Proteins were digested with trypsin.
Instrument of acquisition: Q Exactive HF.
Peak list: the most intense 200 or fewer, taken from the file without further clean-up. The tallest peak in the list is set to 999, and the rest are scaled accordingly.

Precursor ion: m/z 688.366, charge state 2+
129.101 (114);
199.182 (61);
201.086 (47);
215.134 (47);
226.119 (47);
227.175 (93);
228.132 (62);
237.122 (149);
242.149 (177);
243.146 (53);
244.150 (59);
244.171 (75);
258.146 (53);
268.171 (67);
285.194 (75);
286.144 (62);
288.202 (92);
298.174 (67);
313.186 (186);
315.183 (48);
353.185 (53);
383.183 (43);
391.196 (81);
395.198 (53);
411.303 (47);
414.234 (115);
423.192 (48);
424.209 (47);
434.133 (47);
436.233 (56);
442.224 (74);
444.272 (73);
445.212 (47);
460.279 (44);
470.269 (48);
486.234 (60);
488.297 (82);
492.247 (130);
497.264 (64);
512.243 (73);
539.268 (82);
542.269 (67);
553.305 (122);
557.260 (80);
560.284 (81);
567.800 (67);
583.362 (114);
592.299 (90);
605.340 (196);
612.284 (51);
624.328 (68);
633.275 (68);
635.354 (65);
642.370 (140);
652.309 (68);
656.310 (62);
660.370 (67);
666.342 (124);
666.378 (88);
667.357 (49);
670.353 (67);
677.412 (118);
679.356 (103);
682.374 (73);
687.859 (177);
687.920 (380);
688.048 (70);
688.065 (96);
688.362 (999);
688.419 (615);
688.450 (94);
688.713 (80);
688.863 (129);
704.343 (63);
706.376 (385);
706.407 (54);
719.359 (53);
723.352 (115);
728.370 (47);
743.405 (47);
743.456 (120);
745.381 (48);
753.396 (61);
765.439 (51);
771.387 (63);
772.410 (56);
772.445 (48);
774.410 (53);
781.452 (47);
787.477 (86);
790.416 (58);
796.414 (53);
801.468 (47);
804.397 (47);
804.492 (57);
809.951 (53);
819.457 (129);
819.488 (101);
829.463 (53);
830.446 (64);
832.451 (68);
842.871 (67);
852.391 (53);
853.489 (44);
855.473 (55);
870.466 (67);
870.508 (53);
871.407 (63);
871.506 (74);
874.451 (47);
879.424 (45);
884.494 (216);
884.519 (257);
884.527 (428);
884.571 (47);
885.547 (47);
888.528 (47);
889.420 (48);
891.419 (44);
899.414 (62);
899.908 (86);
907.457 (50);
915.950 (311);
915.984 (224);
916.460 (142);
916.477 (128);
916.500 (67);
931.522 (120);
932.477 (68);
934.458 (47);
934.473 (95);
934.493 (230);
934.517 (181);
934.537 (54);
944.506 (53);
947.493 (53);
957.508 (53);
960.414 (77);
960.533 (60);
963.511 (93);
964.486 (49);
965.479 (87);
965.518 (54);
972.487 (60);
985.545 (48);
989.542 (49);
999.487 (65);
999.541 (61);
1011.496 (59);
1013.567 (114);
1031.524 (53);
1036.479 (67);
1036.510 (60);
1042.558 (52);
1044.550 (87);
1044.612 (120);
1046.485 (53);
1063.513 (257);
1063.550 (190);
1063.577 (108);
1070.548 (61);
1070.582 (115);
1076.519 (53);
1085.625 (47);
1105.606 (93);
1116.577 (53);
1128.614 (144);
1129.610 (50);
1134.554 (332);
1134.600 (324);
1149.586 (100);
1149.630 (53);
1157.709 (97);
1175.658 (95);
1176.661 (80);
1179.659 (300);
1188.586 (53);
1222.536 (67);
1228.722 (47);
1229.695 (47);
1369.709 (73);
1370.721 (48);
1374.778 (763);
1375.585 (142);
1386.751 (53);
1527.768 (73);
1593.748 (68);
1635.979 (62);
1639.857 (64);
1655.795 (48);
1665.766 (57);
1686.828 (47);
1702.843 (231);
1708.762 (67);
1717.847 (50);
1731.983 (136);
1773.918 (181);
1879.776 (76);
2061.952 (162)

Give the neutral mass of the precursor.
1374.717 Da. Working: subtract the proton mass 1.00728 from the m/z, then multiply by 2.

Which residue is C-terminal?
Lysine [K].

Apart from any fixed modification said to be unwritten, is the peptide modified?
Yes, the peptide carries oxidation on M11.

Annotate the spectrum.
parent(2+) at 688.36, y6 at 706.38, y10 at 1134.55, y8 at 934.49, y5 at 605.34, y9 at 1063.55, b4 at 313.19, b3 at 242.15, y4 at 492.25, y7 at 819.46, a5 at 414.23, y1-H2O at 129.10, parent-H2O(2+) at 679.36, y3 at 391.20, b6 at 557.26, a4 at 285.19, b5 at 442.22, y11(2+) at 624.33, y10(2+) at 567.80, b7 at 670.35, b8 at 771.39, y9-NH3 at 1046.49, y10-H2O at 1116.58

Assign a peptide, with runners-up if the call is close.
AGLAEDLTLTM(+15.99)PK (0.99)

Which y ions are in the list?
y3, y4, y5, y6, y7, y8, y9, y10 and y11.

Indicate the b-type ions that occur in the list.
b3, b4, b5, b6, b7 and b8.